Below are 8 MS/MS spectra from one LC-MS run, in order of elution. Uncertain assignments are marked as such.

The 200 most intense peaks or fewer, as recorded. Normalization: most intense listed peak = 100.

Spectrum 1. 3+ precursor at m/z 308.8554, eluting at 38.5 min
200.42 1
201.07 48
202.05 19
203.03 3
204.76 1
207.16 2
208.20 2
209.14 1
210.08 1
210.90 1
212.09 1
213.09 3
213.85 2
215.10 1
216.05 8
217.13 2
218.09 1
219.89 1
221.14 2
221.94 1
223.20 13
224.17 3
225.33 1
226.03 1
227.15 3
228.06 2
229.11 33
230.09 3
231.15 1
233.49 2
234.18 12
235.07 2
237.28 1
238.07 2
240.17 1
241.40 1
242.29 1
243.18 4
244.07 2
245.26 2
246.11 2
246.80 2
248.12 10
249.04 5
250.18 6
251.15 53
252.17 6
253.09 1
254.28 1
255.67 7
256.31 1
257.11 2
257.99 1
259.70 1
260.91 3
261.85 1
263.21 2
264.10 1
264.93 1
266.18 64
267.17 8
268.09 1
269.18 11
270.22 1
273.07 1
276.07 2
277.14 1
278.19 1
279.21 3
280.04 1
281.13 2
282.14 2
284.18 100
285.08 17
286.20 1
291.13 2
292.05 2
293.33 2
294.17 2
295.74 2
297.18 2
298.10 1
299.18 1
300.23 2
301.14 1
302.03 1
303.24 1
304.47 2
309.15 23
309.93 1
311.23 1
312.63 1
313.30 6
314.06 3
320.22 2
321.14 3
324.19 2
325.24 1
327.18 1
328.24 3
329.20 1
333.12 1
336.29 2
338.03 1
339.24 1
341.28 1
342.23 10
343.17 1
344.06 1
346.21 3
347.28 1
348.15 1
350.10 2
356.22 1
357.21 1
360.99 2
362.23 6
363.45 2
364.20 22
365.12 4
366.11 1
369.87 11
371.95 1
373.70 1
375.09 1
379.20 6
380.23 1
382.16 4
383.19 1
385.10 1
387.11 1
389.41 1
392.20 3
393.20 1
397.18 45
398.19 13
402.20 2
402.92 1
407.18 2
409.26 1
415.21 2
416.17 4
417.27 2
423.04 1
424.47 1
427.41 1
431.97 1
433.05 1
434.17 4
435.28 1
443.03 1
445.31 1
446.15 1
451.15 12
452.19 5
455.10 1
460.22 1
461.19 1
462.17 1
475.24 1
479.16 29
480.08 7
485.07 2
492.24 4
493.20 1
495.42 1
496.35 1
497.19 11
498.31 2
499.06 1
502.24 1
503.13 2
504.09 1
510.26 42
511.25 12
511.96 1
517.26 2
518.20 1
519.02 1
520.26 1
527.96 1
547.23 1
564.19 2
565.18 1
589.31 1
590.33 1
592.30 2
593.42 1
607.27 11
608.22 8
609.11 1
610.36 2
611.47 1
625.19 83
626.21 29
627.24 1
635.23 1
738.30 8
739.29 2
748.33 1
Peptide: SVLDILHK
Conf.: likely
Peak annotations: 284.18 (y2); 397.18 (y3); 510.26 (y4); 625.19 (y5); 738.30 (y6); 369.87 (y6++); 300.23 (b3); 415.21 (b4); 266.18 (y2-H2O); 398.19 (y3 13C); 511.25 (y4 13C); 626.21 (y5 13C); 739.29 (y6 13C)

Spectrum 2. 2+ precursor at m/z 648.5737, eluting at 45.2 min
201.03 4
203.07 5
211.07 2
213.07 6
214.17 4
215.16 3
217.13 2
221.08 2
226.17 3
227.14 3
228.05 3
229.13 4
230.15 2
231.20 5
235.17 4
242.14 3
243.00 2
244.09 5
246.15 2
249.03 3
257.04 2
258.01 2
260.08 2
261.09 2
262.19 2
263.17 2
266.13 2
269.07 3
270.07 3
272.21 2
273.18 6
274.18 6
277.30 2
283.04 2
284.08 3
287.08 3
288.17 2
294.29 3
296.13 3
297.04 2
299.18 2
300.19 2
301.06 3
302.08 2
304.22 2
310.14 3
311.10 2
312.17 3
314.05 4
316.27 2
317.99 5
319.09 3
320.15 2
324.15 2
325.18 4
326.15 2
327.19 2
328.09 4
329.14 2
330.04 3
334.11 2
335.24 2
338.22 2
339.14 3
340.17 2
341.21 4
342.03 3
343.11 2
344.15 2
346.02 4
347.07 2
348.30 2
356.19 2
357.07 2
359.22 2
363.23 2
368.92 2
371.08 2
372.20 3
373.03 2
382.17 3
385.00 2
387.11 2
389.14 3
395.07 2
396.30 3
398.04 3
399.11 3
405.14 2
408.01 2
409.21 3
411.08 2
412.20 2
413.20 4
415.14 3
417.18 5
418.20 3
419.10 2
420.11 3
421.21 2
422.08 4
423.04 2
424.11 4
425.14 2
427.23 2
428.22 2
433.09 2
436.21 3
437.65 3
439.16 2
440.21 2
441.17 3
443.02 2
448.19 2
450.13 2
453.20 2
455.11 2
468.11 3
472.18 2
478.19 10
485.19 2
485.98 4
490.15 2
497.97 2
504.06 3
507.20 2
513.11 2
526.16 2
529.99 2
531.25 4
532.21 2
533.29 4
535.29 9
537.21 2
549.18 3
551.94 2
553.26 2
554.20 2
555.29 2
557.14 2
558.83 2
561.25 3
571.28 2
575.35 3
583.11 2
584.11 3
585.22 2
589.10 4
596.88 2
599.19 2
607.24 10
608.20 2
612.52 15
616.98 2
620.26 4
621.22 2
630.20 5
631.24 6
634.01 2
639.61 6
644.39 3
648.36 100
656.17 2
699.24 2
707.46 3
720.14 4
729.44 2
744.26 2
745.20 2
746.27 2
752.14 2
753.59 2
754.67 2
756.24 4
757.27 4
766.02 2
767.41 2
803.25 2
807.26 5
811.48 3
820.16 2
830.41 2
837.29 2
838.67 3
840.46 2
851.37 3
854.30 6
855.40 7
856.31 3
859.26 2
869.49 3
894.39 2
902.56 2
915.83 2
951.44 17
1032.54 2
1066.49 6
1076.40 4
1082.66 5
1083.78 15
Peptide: no reliable match

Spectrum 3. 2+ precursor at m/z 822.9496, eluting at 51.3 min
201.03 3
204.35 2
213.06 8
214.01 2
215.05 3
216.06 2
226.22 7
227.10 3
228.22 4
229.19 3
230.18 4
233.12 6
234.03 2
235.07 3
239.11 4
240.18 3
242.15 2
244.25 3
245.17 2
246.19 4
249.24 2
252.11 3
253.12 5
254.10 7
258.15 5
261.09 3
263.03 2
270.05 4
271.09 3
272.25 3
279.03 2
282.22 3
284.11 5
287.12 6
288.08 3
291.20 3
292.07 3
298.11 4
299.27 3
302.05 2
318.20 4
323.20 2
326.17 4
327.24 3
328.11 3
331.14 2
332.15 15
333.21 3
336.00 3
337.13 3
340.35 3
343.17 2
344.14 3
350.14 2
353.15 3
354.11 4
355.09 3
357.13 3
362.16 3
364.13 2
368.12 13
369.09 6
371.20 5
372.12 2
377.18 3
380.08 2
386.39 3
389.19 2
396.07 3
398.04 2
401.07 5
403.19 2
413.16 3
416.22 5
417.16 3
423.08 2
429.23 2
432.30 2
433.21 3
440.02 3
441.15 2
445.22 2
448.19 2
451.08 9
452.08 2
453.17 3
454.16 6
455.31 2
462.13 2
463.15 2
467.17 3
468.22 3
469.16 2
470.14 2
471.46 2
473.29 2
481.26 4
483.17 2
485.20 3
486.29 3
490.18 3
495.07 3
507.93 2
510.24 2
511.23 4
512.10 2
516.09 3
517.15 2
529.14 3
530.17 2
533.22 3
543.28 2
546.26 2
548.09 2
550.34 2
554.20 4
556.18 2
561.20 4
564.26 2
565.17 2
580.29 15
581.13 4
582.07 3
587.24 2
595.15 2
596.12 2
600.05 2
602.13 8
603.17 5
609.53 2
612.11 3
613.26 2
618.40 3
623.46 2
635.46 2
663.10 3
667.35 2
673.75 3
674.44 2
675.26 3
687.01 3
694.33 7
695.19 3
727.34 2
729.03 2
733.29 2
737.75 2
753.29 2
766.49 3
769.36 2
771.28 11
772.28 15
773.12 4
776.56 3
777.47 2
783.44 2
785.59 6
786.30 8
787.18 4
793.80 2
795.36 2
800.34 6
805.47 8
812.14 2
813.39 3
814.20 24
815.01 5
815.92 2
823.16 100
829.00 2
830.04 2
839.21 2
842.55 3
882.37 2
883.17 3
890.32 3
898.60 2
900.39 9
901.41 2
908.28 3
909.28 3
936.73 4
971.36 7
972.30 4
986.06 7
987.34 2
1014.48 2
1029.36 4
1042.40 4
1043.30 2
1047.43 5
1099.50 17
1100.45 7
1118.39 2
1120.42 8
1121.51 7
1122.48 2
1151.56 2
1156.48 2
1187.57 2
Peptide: no confident match

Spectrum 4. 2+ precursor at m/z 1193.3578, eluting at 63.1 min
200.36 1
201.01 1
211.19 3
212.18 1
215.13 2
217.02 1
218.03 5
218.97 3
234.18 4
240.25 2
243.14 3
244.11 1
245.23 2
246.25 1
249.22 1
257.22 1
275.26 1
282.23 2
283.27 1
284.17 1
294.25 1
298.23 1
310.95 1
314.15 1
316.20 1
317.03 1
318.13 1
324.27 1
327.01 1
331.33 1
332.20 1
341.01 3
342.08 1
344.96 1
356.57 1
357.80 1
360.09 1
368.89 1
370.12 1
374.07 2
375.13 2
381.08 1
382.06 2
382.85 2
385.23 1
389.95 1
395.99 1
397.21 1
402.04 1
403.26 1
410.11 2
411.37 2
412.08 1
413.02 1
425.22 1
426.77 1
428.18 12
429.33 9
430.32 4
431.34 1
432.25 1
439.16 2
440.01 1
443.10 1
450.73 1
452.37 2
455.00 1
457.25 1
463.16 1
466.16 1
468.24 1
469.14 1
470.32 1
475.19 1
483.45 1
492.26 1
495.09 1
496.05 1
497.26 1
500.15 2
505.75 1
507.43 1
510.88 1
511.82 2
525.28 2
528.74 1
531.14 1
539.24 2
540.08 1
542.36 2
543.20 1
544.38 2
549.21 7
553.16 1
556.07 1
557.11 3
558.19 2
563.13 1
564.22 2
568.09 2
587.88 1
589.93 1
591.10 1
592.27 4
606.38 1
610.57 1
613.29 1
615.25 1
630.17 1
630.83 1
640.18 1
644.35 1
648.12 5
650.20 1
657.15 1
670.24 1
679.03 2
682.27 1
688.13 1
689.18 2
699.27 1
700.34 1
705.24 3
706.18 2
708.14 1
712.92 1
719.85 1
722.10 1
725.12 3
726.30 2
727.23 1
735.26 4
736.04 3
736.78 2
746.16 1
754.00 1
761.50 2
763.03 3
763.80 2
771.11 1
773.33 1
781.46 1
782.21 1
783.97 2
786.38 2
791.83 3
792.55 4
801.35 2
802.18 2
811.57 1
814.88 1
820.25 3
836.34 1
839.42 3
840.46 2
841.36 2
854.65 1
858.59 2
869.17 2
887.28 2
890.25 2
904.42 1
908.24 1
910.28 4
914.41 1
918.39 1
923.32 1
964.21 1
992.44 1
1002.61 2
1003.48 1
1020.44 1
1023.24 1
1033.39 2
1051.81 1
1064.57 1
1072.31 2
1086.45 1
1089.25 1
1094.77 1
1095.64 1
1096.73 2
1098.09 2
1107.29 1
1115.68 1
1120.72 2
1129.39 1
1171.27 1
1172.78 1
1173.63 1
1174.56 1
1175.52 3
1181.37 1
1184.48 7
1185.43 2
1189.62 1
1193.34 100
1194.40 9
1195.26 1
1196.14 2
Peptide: unidentified

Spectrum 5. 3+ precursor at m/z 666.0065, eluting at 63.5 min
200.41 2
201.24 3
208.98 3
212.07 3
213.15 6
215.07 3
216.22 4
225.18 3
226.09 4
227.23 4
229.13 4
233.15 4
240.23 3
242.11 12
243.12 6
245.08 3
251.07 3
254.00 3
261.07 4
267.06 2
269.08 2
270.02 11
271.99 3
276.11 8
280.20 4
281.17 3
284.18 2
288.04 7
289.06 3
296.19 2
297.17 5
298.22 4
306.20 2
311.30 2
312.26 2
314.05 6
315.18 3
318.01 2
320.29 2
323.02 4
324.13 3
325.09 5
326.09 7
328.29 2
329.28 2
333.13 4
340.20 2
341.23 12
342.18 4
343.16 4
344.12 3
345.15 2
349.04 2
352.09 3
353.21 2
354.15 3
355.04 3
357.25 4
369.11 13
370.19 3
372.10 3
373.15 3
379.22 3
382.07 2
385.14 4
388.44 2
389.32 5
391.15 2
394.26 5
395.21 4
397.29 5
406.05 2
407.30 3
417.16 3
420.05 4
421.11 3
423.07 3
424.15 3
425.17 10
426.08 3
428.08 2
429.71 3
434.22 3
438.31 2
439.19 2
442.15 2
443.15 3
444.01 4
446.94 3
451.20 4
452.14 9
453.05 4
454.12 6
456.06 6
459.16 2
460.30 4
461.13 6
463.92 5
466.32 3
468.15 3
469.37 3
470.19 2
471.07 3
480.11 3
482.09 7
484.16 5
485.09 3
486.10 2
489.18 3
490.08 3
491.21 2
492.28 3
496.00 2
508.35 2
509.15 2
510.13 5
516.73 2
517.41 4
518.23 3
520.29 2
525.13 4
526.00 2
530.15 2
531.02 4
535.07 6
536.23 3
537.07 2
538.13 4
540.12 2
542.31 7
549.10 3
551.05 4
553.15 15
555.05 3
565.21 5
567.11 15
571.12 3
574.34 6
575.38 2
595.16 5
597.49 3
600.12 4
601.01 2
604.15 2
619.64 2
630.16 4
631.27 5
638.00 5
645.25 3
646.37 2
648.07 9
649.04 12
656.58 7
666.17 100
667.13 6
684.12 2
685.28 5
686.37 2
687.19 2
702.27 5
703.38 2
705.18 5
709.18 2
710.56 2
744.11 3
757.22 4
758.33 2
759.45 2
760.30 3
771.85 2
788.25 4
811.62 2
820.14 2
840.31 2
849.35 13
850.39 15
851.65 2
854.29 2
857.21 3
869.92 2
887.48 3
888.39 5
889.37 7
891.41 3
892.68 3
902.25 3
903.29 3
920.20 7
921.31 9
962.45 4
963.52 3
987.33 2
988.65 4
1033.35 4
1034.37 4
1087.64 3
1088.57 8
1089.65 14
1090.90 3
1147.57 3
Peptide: AHFDAYTNLIFQIQGEK isolated at M+1
Conf.: very likely
Modifications: none
Molecular formula: C92H135N23O27
Peak annotations: 276.11 (y2); 333.13 (y3); 461.13 (y4); 574.34 (y5); 702.27 (y6); 849.35 (y7); 482.09 (y8++); 208.98 (b2); 471.07 (b4); 542.31 (b5); 705.18 (b6); 920.20 (b8); 1033.35 (b9); 517.41 (b9++); 452.14 (b8-NH3++ or b8-H2O++); 575.38 (y5 13C); 703.38 (y6 13C)

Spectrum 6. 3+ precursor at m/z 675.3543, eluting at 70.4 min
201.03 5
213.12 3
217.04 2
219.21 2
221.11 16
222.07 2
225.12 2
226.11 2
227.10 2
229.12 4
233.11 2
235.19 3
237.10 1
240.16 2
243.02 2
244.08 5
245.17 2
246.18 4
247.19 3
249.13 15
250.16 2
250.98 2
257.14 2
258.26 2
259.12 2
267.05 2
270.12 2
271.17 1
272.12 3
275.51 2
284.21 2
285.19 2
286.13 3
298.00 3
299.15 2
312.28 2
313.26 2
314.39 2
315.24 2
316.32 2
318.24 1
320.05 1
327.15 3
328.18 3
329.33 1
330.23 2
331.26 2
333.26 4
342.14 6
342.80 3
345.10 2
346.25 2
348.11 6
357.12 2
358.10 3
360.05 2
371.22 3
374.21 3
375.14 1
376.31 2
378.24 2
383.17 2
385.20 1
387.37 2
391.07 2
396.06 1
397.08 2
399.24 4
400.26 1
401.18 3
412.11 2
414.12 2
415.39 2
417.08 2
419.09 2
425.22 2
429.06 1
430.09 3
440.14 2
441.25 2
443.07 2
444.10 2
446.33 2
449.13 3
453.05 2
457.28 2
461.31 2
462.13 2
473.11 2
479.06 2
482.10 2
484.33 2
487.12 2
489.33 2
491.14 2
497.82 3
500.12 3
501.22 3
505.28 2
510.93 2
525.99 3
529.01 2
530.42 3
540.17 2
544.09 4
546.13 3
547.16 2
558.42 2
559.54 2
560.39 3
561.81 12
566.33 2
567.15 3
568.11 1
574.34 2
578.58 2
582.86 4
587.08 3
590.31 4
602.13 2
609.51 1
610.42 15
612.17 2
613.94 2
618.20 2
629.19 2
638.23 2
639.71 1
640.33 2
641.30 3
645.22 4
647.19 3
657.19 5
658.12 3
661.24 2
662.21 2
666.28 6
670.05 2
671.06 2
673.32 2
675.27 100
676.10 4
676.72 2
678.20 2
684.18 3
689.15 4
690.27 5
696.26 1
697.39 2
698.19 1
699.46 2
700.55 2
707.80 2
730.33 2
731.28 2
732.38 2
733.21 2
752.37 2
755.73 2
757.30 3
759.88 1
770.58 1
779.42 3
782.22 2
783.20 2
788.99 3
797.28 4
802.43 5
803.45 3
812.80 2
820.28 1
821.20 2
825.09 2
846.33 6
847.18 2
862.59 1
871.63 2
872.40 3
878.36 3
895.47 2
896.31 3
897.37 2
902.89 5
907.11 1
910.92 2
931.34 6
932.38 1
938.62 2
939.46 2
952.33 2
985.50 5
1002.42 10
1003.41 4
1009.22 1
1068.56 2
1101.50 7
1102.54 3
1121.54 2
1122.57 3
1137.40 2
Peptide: unidentified

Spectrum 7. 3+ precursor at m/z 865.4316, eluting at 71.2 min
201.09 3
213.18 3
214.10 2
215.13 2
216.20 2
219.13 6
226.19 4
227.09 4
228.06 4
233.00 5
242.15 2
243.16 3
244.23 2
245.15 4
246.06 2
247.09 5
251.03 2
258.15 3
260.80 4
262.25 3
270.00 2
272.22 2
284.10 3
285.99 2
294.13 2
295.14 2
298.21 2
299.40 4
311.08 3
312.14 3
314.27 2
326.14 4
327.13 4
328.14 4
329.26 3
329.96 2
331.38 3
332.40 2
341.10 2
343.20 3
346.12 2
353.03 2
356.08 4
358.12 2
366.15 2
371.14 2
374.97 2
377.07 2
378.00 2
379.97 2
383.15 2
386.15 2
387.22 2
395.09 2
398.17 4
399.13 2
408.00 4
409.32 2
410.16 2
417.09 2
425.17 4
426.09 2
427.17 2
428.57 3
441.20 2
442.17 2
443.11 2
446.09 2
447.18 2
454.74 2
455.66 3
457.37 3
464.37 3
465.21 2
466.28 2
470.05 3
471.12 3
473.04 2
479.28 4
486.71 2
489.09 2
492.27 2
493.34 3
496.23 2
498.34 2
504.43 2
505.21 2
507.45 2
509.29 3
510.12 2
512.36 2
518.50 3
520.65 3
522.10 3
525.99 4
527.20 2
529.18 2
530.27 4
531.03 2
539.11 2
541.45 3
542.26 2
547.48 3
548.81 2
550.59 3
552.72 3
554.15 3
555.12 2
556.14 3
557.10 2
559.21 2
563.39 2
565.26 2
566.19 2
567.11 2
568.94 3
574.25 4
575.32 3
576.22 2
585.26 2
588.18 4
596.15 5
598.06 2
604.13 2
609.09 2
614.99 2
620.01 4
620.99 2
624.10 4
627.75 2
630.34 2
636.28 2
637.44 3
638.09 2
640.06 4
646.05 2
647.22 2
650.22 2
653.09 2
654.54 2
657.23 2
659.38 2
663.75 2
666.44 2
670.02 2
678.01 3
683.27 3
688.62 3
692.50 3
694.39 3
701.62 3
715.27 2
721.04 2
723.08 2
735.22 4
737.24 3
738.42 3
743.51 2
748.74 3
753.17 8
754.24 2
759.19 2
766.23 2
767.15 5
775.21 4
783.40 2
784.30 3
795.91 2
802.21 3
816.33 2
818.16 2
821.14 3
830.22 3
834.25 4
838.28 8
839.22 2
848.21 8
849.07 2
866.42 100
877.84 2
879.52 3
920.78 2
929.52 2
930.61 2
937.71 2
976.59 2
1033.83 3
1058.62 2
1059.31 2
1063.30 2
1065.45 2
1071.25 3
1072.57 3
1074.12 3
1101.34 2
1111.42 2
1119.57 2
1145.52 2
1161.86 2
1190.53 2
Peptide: none found

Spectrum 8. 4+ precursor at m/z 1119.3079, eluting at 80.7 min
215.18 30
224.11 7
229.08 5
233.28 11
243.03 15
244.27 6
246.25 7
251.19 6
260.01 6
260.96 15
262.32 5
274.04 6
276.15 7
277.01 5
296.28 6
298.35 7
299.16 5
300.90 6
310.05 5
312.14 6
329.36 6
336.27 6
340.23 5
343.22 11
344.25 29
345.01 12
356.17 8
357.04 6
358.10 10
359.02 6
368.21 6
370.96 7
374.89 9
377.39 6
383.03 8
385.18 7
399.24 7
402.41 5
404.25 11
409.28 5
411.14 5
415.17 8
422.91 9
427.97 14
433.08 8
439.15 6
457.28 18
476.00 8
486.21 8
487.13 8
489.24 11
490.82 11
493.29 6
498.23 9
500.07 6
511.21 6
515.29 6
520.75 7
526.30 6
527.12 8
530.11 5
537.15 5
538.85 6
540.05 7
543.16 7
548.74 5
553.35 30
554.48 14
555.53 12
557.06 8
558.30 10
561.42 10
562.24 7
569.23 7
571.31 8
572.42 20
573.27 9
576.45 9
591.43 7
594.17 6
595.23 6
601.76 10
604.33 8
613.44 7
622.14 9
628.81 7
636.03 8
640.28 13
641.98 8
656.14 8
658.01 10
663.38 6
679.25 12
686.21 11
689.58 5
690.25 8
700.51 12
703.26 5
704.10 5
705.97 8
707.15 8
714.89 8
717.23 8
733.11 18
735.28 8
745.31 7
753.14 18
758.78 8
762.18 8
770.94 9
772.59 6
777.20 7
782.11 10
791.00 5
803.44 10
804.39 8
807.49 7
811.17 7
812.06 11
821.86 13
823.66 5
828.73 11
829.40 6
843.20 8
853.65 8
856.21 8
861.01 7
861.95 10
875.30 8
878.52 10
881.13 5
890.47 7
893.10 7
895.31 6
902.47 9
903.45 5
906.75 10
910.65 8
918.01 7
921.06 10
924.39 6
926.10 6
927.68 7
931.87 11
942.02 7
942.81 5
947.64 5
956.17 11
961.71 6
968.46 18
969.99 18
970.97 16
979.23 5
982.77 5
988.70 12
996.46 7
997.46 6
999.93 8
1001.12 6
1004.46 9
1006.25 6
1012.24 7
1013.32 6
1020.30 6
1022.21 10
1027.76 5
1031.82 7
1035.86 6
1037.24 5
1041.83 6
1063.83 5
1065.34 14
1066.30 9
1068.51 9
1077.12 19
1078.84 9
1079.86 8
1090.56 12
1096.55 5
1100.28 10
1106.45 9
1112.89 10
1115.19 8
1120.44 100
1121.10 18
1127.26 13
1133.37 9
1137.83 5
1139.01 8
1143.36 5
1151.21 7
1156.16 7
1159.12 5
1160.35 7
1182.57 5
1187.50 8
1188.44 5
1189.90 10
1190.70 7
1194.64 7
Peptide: no peptide assigned

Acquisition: The sample was taken from Bacillus subtilis subsp. subtilis NCIB 3610 = ATCC 6051 = DSM 10. Sample conditions: strain: NCIB 3610; material: pellicle biofilm cells; time: 32 h. The sample was digested using trypsin. Dissociation method: HCD. Fragment masses are of low resolution, good to about 0.5 m/z.